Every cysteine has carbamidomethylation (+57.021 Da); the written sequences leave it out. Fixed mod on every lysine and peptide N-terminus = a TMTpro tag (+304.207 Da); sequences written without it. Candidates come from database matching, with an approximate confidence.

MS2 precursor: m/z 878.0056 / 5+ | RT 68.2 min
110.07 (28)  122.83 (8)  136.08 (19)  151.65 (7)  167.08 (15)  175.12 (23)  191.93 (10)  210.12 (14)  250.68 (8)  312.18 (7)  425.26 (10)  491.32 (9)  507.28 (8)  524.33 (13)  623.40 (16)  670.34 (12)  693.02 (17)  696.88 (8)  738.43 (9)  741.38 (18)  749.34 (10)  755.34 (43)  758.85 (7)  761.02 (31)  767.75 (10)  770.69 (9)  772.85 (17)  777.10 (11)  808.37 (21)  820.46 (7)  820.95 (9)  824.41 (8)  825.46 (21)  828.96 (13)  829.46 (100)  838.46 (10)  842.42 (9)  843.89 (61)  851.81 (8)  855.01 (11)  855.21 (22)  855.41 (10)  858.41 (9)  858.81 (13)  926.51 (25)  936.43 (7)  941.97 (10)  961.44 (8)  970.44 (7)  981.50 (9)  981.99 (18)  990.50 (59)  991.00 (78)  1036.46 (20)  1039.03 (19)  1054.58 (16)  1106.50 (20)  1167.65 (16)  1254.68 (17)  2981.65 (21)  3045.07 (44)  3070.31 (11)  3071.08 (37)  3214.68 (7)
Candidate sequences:
1. SDYATYSNSNHAAPSSNAS(ph)PPEGFASHSLQTSDVVIHR (confidence 55%)
2. SDYATYSNSNHAAPSS(ph)NASPPEGFASHSLQTSDVVIHR (confidence 30%)
3. SDYATYSNSNHAAPS(ph)SNASPPEGFASHSLQTSDVVIHR (confidence 15%)
The doubt is over which residue is modified.
Measured neutral mass: 4384.992 Da
Identified fragments (best match): y1 +R (175.12); y2 +H (312.18); y3 +I (425.26); y4 +V (524.33); y5 +V (623.40); y6 +D (738.43); y7 +S (825.46); y8 +T (926.51); y9 +Q (1054.58); y10 +L (1167.65); y11 +S (1254.68); y17²⁺ (941.97); y18²⁺ +P (990.50); y19²⁺ +P (1039.03); y19³⁺ (693.02); b2 +SD (507.28); b3 +Y (670.34); b4 +A (741.38); b5 +T (842.42); b11²⁺ (772.85); b12²⁺ +A (808.37); b13²⁺ +A (843.89); b17²⁺ (1036.46); y18-H2O²⁺ (981.50); y18-NH3²⁺ (981.99); b5-H2O (824.41); b16-H2O²⁺ (970.44); b19-H3PO4²⁺ (1106.50); p-H3PO4⁵⁺ (858.41); imm. H (110.07); imm. Y (136.08); y18²⁺ M+1 (991.00)

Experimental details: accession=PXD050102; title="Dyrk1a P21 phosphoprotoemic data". The material is from Mus musculus. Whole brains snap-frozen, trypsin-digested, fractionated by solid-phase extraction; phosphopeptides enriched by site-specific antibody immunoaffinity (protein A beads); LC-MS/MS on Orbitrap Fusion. Conditions of this sample: material: whole brain; time: postnatal day 21; extract: phosphopeptide immunoaffinity enrichment. Protease for the digest: trypsin. Acquisition: HCD on Orbitrap Fusion.